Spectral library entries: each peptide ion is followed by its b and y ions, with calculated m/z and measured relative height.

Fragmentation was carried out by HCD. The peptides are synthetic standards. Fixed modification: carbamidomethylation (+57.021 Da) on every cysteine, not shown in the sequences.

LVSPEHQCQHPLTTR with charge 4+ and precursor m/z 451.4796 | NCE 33
-----
175.1190|10 (y1+)
213.1598|17 (b2+)
276.1666|3 (y2+)
294.1792|39 (y5++)
362.7086|6 (y6++)
377.2143|18 (y3+)
426.5438|23 (y10+++)
469.5580|7 (y11+++)
490.2984|18 (y4+)
501.9089|54 (y12+++)
506.7533|9 (y8++)
530.9196|68 (y13+++)
563.9424|2 (y14+++)
570.7826|10 (y9++)
587.3511|100 (y5+)
639.3120|42 (y10++)
703.8333|12 (y11++)
724.4100|10 (y6+)
752.3597|13 (y12++)
795.8757|3 (y13++)
852.4686|3 (y7+)
1012.4993|8 (y8+)
1140.5579|4 (y9+)
-----

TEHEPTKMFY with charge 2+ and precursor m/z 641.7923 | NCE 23
-----
182.0812|13 (y1+)
231.0975|3 (b2+)
329.1496|30 (y2+)
368.1565|20 (b3+)
460.1901|7 (y3+)
477.7211|17 (b8++)
497.1991|43 (b4+)
526.7471|100 (y8++)
551.2553|100 (b9++)
591.2684|7 (y9++)
695.2995|3 (b6+)
786.3855|50 (y6+)
823.3945|13 (b7+)
915.4280|17 (y7+)
954.4349|20 (b8+)
1052.4869|7 (y8+)
1101.5034|10 (b9+)
-----

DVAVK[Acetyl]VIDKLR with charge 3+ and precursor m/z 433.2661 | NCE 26
-----
175.1190|2 (y1+)
215.1026|17 (b2+)
286.1397|4 (b3+)
288.2030|1 (y2+)
416.2980|10 (y3+)
457.2951|33 (y7++)
506.8293|32 (y8++)
531.3250|6 (y4+)
542.3478|100 (y9++)
644.4090|17 (y5+)
743.4774|21 (y6+)
913.5829|11 (y7+)
-----

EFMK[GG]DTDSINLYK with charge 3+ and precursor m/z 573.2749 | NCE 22
-----
147.1128|18 (y1+)
269.1552|2 (y4++)
277.1183|14 (b2+)
310.1761|24 (y2+)
325.6972|7 (y5++)
369.2133|20 (y6++)
408.1588|2 (b3+)
423.2602|14 (y3+)
426.7267|11 (y7++)
477.2505|15 (y8++)
491.2028|2 (b7++)
534.7640|8 (y9++)
537.3031|92 (y4+)
650.3872|40 (y5+)
655.8329|57 (y10++)
721.3532|86 (y11++)
737.4192|100 (y6+)
765.3236|3 (b5+)
794.8875|10 (y12++)
852.4462|85 (y7+)
953.4938|13 (y8+)
1068.5208|12 (y9+)
-----

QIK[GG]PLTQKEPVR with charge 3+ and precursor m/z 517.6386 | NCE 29
-----
175.1190|12 (y1+)
242.1499|4 (b2+)
274.1874|1 (y2+)
314.6925|10 (y5++)
371.2401|41 (y3+)
378.7218|3 (y6++)
429.2456|13 (y7++)
484.2878|5 (b3+)
485.7876|5 (y8++)
500.2827|51 (y4+)
534.3140|100 (y9++)
628.3777|34 (y5+)
655.3830|40 (y10++)
711.9250|2 (y11++)
756.4363|14 (y6+)
857.4839|12 (y7+)
970.5680|4 (y8+)
1067.6207|8 (y9+)
-----

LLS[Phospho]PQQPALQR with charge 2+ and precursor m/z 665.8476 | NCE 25
-----
175.1190|7 (y1+)
227.1754|10 (b2+)
303.1775|11 (y2+)
356.7086|1 (y6++)
394.1738|42 (b3+)
416.2616|7 (y3+)
420.7379|2 (y7++)
469.2643|33 (y8++)
487.2987|2 (y4+)
552.7635|25 (y9++)
584.3515|100 (y5+)
609.3055|7 (y10++)
619.2851|9 (b5+)
712.4100|41 (y6+)
747.3437|18 (b6+)
840.4686|7 (y7+)
915.4335|1 (b8+)
937.5214|51 (y8+)
1028.5176|1 (b9+)
1104.5198|10 (y9+)
-----

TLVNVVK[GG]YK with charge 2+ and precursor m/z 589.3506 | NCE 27
-----
147.1128|16 (y1+)
215.1390|91 (b2+)
310.1761|17 (y2+)
314.2074|16 (b3+)
428.2504|13 (b4+)
482.2847|24 (y7++)
527.3188|13 (b5+)
552.3140|25 (y3+)
626.3872|5 (b6+)
651.3824|67 (y4+)
750.4509|34 (y5+)
864.4938|100 (y6+)
963.5622|99 (y7+)
-----

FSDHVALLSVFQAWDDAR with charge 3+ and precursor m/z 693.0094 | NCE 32
-----
175.1190|9 (y1+)
246.1561|43 (y2+)
331.6483|3 (y5++)
361.1830|19 (y3+)
431.1961|1 (y7++)
442.2372|2 (b8++)
476.2100|26 (y4+)
485.7533|7 (b9++)
487.1936|7 (b4+)
504.7303|5 (y8++)
586.2620|14 (b5+)
608.8217|1 (b11++)
657.2991|19 (b6+)
662.2892|75 (y5+)
708.3695|5 (b13++)
733.3264|100 (y6+)
770.3832|31 (b7+)
861.3849|44 (y7+)
883.4672|28 (b8+)
970.4993|26 (b9+)
1008.4534|37 (y8+)
1069.5676|10 (b10+)
1107.5217|3 (y9+)
1194.5538|5 (y10+)
1216.6361|4 (b11+)
-----

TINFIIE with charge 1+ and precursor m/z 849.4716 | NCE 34
-----
148.0604|1 (y1+)
215.1390|26 (b2+)
329.1819|100 (b3+)
374.2286|1 (y3+)
476.2504|70 (b4+)
589.3344|8 (b5+)
-----

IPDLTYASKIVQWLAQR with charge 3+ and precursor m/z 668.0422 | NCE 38
-----
175.1190|39 (y1+)
211.1441|12 (b2+)
303.1775|10 (y2+)
326.1711|58 (b3+)
374.2146|36 (y3+)
487.2987|41 (y4+)
495.2687|4 (b9++)
540.3028|3 (b5+)
571.3456|9 (y9++)
614.8617|8 (y10++)
650.3802|7 (y11++)
673.3780|68 (y5+)
703.3661|3 (b6+)
731.9119|5 (y12++)
774.4033|4 (b7+)
782.4357|9 (y13++)
801.4366|72 (y6+)
838.9778|6 (y14++)
896.4912|7 (y15++)
900.5050|100 (y7+)
989.5302|5 (b9+)
1013.5891|61 (y8+)
1141.6841|14 (y9+)
1228.7161|34 (y10+)
1299.7532|27 (y11+)
1462.8165|9 (y12+)
1563.8641|3 (y13+)
-----

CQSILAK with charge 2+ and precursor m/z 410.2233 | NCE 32
-----
147.1128|100 (y1+)
218.1499|99 (y2+)
222.6627|3 (y4++)
289.0965|42 (b2+)
331.2340|74 (y3+)
376.1285|27 (b3+)
444.3181|15 (y4+)
489.2126|7 (b4+)
531.3501|83 (y5+)
602.2966|4 (b5+)
659.4086|12 (y6+)
-----

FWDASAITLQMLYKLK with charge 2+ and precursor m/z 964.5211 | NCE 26
-----
147.1128|19 (y1+)
260.1969|21 (y2+)
334.1550|40 (b2+)
388.2918|23 (y3+)
449.1819|60 (b3+)
520.2191|26 (b4+)
551.3552|28 (y4+)
607.2511|13 (b5+)
664.4392|10 (y5+)
678.2882|34 (b6+)
704.9153|5 (y12++)
740.4338|29 (y13++)
791.3723|31 (b7+)
795.4797|19 (y6+)
797.9473|35 (y14++)
890.9869|16 (y15++)
891.4684|23 (b15++)
892.4199|5 (b8+)
923.5383|37 (y7+)
1036.6223|28 (y8+)
1137.6700|100 (y9+)
1250.7542|56 (y10+)
1321.7913|31 (y11+)
1408.8232|39 (y12+)
1479.8604|13 (y13+)
1594.8873|24 (y14+)
-----

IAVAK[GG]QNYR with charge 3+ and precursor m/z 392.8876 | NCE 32
-----
175.1190|18 (y1+)
185.1284|35 (b2+)
284.1969|5 (b3+)
338.1823|17 (y2+)
411.7145|18 (y5++)
447.2330|21 (y6++)
452.2252|45 (y3+)
496.7672|4 (y7++)
532.2858|3 (y8++)
580.2838|100 (y4+)
822.4217|41 (y5+)
893.4588|82 (y6+)
-----

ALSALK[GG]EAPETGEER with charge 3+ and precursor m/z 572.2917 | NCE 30
-----
175.1190|10 (y1+)
185.1284|36 (b2+)
272.1605|11 (b3+)
296.1403|2 (y5++)
304.1616|7 (y2+)
343.1976|7 (b4+)
409.1880|51 (y7++)
414.2347|2 (b7++)
433.2041|4 (y3+)
444.7065|3 (y8++)
456.2816|4 (b5+)
490.2256|21 (y4+)
591.2733|44 (y5+)
630.2968|30 (y10++)
686.8388|18 (y11++)
720.3159|22 (y6+)
722.3574|6 (y12++)
765.8734|17 (y13++)
817.3687|100 (y7+)
827.4622|10 (b7+)
888.4058|35 (y8+)
898.4993|7 (b8+)
1017.4484|36 (y9+)
1259.5862|4 (y10+)
-----